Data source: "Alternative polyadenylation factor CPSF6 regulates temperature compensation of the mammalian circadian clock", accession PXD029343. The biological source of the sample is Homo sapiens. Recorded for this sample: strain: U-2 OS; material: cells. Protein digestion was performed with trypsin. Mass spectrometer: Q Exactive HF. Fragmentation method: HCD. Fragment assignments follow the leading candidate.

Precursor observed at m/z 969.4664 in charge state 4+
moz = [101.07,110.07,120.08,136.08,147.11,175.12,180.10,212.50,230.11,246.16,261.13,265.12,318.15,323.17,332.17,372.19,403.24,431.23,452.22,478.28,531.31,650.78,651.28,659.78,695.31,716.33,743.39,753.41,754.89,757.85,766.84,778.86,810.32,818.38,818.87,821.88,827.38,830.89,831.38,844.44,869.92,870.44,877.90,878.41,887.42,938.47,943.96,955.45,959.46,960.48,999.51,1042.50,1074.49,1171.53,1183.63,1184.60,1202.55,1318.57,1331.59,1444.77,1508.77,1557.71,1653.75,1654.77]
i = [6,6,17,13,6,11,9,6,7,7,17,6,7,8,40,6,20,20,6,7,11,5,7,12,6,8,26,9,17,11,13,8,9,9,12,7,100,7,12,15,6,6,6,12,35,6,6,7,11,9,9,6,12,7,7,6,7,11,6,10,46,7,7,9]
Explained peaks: 101.07 -> imm(Q), 110.07 -> imm(H), 136.08 -> imm(Y), 175.12 -> y1, 230.11 -> internal TQ, 246.16 -> y2, 261.13 -> internal M[+15.9949]I, 265.12 -> internal YT, 323.17 -> internal PPQ, 372.19 -> y6²⁺, 452.22 -> internal PPQE, 478.28 -> b5, 531.31 -> y4, 650.78 -> b13-H2O²⁺, 651.28 -> b13-H2O²⁺ M+1, 659.78 -> b13²⁺, 695.31 -> internal PPQEQD, 716.33 -> b14²⁺, 743.39 -> y6, 757.85 -> b15-H2O²⁺, 766.84 -> b15²⁺, 778.86 -> y13²⁺, 818.38 -> y14-H2O²⁺, 818.87 -> y14-NH3²⁺, 821.88 -> b16-H2O²⁺, 827.38 -> y14²⁺, 830.89 -> b16²⁺, 831.38 -> b16²⁺ M+1, 844.44 -> y7, 877.90 -> y15²⁺, 878.41 -> b17-H2O²⁺, 887.42 -> b17²⁺, 943.96 -> b18²⁺, 955.45 -> b10, 959.46 -> y8, 1042.50 -> b11, 1074.49 -> y9, 1171.53 -> b12, 1202.55 -> y10, 1318.57 -> b13, 1331.59 -> y11, 1557.71 -> b29-H2O²⁺, 1653.75 -> y14
Suggested sequence: HGIGLSTSSDSEM[+15.9949]ITQLLAYTPPQEQDDTPDWVAR (prob. 99%)
Modified residues: oxidation on M13 | Molecular formula: C166H256N44O61S | Calculated mass: 3873.8003 Da | Precursor mass error: +9.3 ppm | Matched intensity: 65% | Bonds covered: 22 of 34 | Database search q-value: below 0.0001 | Protein match: Amidophosphoribosyltransferase (PPAT, Q06203) | Residues: 138-172 | Residues whose order the peaks leave open: H1-L5, S6-D10, A19-Y20, P23-Q24, P30-D31, W32-V33